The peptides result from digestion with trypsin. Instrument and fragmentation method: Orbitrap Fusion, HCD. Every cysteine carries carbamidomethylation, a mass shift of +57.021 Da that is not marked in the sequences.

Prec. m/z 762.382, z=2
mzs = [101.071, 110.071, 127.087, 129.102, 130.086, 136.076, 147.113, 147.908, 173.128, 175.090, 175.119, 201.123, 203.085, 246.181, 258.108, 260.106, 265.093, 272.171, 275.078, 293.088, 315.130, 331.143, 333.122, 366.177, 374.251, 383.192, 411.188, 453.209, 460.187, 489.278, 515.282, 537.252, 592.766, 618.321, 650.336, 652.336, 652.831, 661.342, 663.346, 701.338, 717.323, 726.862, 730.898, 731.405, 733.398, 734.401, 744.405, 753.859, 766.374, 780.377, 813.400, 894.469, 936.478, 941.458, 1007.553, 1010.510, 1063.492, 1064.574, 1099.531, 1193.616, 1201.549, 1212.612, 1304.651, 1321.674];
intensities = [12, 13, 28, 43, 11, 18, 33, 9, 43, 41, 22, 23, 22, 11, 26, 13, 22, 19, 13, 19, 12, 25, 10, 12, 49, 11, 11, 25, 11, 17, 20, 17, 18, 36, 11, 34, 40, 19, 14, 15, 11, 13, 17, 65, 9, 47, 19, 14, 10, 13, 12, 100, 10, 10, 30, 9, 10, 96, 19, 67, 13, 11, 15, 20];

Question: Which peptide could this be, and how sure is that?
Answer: AMQEGLYLEDARK (99%)

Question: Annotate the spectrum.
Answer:
147.11,y1
374.25,y3
489.28,y4
618.32,y5
731.41,y6
894.47,y7
1007.55,y8
1064.57,y9
1193.62,y10
1321.67,y11
661.34,y11^2
726.86,y12^2
203.09,b2
331.14,b3
460.19,b4
129.10,y1-H2O
130.09,y1-NH3
1304.65,y11-NH3
652.34,y11-H2O^2
652.83,y11-NH3^2
175.09,a2
258.11,int. QE
260.11,int. MQ
315.13,int. QEG
101.07,immonium Q
136.08,immonium Y

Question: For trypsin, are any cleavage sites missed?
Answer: 1 missed, following R12.

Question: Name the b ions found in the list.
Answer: b2, b3 and b4.

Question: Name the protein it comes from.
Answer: RNA pseudouridylate synthase (SMUL_0119, A0AA86AK71, Sulfurospirillum multivorans), residues 145 to 157.

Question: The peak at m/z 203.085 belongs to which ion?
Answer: At m/z 203.085: b2, corresponding to the first 2 residues (AM), charge 1+.